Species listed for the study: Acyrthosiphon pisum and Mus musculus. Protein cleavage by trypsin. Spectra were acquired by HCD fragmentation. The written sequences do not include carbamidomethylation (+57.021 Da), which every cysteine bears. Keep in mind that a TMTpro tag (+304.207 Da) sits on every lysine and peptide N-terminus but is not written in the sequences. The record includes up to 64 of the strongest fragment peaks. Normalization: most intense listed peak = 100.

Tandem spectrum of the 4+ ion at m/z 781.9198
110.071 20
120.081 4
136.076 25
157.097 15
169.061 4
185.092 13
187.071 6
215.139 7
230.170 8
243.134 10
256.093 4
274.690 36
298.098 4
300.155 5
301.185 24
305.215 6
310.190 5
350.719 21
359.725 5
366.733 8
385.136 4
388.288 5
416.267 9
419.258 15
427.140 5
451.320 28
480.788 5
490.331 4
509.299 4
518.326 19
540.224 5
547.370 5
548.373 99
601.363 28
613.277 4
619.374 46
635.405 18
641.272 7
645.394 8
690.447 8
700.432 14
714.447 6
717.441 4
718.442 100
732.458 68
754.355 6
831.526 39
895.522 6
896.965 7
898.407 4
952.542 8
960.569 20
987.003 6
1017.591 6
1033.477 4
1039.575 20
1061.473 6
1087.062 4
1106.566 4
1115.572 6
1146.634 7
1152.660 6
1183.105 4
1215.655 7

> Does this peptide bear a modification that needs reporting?
The answer is no.

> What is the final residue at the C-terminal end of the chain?
Residue: lysine (K).

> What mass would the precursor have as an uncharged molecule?
Mass (neutral) 3123.650 Da, computed as (m/z − 1.00728) × 4.

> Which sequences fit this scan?
NVTVIEGESVTLECHISGYPSPK [99%]

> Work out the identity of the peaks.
{"y1": 451.320, "y2": 548.373, "y2++": 274.690, "y3": 635.405, "y4": 732.458, "y4++": 366.733, "y5": 895.522, "y6": 952.542, "y7": 1039.575, "y8": 1152.660, "y13++": 896.965, "b1": 419.258, "b2": 518.326, "b3": 619.374, "b4": 718.442, "b5": 831.526, "b6": 960.569, "b7": 1017.591, "b8": 1146.634, "b15++": 987.003, "b17++": 1087.062, "b18++": 1115.572, "y4-H2O": 714.447, "b3-H2O": 601.363, "b4-H2O": 700.432, "b9-H2O": 1215.655, "b18-H2O++": 1106.566, "a2": 490.331, "a4": 690.447, "PS-CO internal": 157.097, "EG-H2O internal": 169.061, "PS internal": 185.092, "EG internal": 187.071, "TL internal": 215.139, "IE internal": 243.134, "CH internal": 298.098, "IEG internal": 300.155, "ECH internal": 427.140, "LECH internal": 540.224, "imm H": 110.071, "imm Y": 136.076, "intact tag": 305.215}